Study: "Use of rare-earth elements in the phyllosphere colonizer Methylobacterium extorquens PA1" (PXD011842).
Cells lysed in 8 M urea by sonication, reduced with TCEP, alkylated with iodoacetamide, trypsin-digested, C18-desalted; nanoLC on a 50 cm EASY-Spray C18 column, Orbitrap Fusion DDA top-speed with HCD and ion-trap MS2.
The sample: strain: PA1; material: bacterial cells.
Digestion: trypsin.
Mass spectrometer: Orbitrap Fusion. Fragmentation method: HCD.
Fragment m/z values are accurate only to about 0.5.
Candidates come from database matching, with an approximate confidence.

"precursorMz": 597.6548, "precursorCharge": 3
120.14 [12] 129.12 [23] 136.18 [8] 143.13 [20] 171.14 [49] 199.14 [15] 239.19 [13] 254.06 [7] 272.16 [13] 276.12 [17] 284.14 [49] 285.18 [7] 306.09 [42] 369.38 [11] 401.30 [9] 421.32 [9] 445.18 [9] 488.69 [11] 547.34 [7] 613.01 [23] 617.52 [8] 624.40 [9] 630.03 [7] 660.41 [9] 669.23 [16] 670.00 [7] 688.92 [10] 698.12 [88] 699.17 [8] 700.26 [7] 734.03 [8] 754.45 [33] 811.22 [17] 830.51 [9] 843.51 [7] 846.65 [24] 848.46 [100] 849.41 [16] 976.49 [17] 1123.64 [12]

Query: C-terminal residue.
It is arginine (R).

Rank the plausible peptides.
VALLGLTFKPNTDDMR
Assignment confidence: 99%
Runners-up: none

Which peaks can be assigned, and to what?
y(2) at 306.09 | y(3) at 421.32 | y(7) at 848.46 | y(8) at 976.49 | y(8)++ at 488.69 | y(9) at 1123.64 | y(10)++ at 613.01 | y(11)++ at 669.23 | y(12)++ at 698.12 | y(13)++ at 754.45 | y(14)++ at 811.22 | y(15)++ at 846.65 | b(2) at 171.14 | b(3) at 284.14 | b(4)++ at 199.14 | y(7)-H2O at 830.51 | y(11)-H2O++ at 660.41 | y(12)-H2O++ at 688.92 | a(2) at 143.13 | a(4) or y(9)-H2O+++ at 369.38 | immonium F at 120.14 | y(7) M+1 at 849.41

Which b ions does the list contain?
b2, b3 and b4.

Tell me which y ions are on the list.
y2, y3, y7, y8, y9, y10, y11, y12, y13, y14 and y15.

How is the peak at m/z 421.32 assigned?
The peak at m/z 421.32 belongs to y(3), i.e. the last 3 residues (DMR), charge 1+.